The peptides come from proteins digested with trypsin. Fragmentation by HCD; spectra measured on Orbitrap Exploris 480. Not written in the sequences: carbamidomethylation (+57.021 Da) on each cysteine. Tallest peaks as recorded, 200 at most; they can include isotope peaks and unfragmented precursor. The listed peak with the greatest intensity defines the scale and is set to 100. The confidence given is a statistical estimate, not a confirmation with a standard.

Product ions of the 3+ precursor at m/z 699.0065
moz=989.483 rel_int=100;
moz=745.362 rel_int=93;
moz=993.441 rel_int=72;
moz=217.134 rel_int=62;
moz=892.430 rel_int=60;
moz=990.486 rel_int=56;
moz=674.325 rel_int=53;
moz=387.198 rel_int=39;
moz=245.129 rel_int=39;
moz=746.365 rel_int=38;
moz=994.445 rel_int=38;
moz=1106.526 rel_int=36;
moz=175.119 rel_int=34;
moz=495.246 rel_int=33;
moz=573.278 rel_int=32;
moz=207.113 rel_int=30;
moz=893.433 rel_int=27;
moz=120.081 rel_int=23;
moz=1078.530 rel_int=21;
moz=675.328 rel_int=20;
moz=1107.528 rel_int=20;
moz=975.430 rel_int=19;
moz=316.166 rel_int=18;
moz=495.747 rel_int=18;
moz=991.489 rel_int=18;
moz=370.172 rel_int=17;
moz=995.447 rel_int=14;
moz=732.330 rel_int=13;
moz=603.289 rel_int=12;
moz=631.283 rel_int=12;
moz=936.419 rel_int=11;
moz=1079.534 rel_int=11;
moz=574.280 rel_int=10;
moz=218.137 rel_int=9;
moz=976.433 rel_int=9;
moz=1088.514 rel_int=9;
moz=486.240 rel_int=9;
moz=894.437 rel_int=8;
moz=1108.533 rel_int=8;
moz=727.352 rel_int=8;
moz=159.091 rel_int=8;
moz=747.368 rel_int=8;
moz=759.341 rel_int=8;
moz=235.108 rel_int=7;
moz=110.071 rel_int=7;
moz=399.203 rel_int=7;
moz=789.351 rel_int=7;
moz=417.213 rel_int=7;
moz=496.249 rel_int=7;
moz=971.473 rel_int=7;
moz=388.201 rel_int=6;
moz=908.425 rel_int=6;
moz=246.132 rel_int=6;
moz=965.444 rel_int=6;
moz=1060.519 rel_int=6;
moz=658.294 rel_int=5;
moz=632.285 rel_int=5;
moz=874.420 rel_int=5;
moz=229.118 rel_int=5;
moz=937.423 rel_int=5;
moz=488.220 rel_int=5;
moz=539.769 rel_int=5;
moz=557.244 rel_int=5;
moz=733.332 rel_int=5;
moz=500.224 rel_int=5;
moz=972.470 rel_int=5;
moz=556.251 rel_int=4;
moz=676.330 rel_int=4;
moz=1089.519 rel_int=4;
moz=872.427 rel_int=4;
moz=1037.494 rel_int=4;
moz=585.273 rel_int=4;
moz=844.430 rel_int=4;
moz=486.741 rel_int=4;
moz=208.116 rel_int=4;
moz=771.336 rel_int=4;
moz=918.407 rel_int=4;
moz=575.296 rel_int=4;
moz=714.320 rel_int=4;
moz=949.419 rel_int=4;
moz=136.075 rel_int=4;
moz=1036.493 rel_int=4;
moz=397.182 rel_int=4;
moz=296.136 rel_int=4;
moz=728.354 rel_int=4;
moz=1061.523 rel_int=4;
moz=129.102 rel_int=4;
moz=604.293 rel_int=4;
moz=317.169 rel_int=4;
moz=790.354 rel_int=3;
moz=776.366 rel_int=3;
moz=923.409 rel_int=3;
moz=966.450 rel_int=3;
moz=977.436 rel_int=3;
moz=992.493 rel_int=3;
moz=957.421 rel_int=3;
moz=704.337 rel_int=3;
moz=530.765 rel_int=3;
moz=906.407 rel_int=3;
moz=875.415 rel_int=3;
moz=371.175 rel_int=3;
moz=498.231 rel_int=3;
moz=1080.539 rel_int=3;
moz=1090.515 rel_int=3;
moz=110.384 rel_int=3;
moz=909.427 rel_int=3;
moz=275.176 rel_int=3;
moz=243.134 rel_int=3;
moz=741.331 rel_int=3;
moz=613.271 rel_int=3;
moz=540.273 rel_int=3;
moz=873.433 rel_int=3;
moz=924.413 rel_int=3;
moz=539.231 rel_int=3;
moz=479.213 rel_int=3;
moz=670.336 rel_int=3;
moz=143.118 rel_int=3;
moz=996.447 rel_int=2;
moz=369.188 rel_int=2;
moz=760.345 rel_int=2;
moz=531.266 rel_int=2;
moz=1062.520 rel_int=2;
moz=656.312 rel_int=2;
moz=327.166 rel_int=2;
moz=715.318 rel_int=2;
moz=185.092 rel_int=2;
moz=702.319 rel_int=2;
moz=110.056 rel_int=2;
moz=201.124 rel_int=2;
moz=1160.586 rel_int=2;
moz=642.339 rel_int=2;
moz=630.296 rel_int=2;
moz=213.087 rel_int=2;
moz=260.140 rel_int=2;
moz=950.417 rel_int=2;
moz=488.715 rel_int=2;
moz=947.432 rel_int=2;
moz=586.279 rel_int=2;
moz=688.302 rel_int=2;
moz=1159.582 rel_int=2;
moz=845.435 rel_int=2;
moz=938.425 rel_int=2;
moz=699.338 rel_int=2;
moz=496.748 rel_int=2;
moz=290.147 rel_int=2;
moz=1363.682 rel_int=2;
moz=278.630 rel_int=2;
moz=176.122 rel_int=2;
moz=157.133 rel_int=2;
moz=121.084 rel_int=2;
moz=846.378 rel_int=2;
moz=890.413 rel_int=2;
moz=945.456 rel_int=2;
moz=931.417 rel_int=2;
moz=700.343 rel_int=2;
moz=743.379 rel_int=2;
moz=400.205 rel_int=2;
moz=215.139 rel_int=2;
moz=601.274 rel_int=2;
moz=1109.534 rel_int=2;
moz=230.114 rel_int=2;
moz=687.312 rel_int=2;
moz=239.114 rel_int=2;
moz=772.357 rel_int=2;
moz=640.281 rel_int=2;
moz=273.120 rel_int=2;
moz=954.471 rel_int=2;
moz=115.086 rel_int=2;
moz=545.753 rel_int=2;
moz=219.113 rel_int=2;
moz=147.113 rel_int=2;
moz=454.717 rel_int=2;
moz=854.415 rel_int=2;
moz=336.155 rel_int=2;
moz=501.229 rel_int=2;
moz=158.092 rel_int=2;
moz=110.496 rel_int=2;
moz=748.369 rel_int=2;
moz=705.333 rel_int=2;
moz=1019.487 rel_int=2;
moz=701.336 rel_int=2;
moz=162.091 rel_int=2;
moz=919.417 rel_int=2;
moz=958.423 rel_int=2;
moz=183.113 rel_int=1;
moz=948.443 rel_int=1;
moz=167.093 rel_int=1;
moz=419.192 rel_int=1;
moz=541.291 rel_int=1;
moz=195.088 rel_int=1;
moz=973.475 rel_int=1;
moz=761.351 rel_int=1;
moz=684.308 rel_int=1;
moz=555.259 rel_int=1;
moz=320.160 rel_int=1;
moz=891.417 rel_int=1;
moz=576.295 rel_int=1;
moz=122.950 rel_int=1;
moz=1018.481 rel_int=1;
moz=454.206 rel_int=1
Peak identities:
* 110.071 = H immonium
* 120.081 = F immonium
* 121.084 = F immonium M+1
* 158.092 = y1-NH3
* 159.091 = W immonium
* 167.093 = internal GH-CO
* 175.119 = y1
* 176.122 = y1 M+1
* 185.092 = internal PD-CO
* 195.088 = internal GH
* 207.113 = a2
* 208.116 = a2 M+1
* 213.087 = internal PD
* 217.134 = internal PF-CO
* 218.137 = internal PF-CO M+1
* 219.113 = internal FA
* 235.108 = b2
* 239.114 = internal HT
* 245.129 = internal PF
* 246.132 = internal PF M+1
* 273.120 = y2-NH3
* 278.630 = y4-NH3(2+)
* 290.147 = y2
* 296.136 = internal TGH
* 316.166 = internal PFA
* 317.169 = internal PFA M+1
* 320.160 = internal FAT
* 336.155 = b3
* 369.188 = y3-H2O
* 370.172 = y3-NH3
* 371.175 = y3-NH3 M+1
* 387.198 = y3
* 388.201 = y3 M+1
* 397.182 = internal TTGH
* 417.213 = internal PFAT
* 419.192 = b4-H2O
* 486.240 = y8-H2O(2+)
* 486.741 = y8-H2O(2+) M+1
* 488.220 = b10-H2O(2+)
* 495.246 = y8(2+)
* 495.747 = y8(2+) M+1
* 496.249 = y8(2+) M+2
* 496.748 = y8(2+) M+3
* 556.251 = y4-NH3
* 573.278 = y4
* 574.280 = y4 M+1
* 603.289 = a6
* 604.293 = a6 M+1
* 613.271 = b6-H2O
* 631.283 = b6
* 632.285 = b6 M+1
* 656.312 = y5-H2O
* 674.325 = y5
* 675.328 = y5 M+1
* 676.330 = y5 M+2
* 700.343 = internal PFATWP
* 704.337 = a7
* 714.320 = b7-H2O
* 715.318 = b7-H2O M+1
* 727.352 = y6-H2O
* 728.354 = y6-H2O M+1
* 732.330 = b7
* 733.332 = b7 M+1
* 745.362 = y6
* 746.365 = y6 M+1
* 747.368 = y6 M+2
* 748.369 = y6 M+3
* 771.336 = b8-H2O
* 789.351 = b8
* 790.354 = b8 M+1
* 874.420 = y7-H2O
* 892.430 = y7
* 893.433 = y7 M+1
* 894.437 = y7 M+2
* 908.425 = a9
* 909.427 = a9 M+1
* 918.407 = b9-H2O
* 919.417 = b9-H2O M+1
* 936.419 = b9
* 937.423 = b9 M+1
* 938.425 = b9 M+2
* 965.444 = a10
* 966.450 = a10 M+1
* 971.473 = y8-H2O
* 972.470 = y8-H2O M+1
* 973.475 = y8-H2O M+2
* 975.430 = b10-H2O
* 976.433 = b10-H2O M+1
* 977.436 = b10-H2O M+2
* 989.483 = y8
* 990.486 = y8 M+1
* 991.489 = y8 M+2
* 992.493 = y8 M+3
* 993.441 = b10
* 994.445 = b10 M+1
* 995.447 = b10 M+2
* 996.447 = b10 M+3
* 1078.530 = a11
* 1079.534 = a11 M+1
* 1080.539 = a11 M+2
* 1088.514 = b11-H2O
* 1089.519 = b11-H2O M+1
* 1090.515 = b11-H2O M+2
* 1106.526 = b11
* 1107.528 = b11 M+1
* 1108.533 = b11 M+2
* 1109.534 = b11 M+3
* 1159.582 = y10
* 1160.586 = y10 M+1
* 1363.682 = y12
Possible identities:
- SFTTGHTGFGIPFATWPDR - 99%
Modified residues: none
Molecular formula: C98H135N25O27
Monoisotopic mass: 2093.9959 Da
Bond coverage: 15 of 18
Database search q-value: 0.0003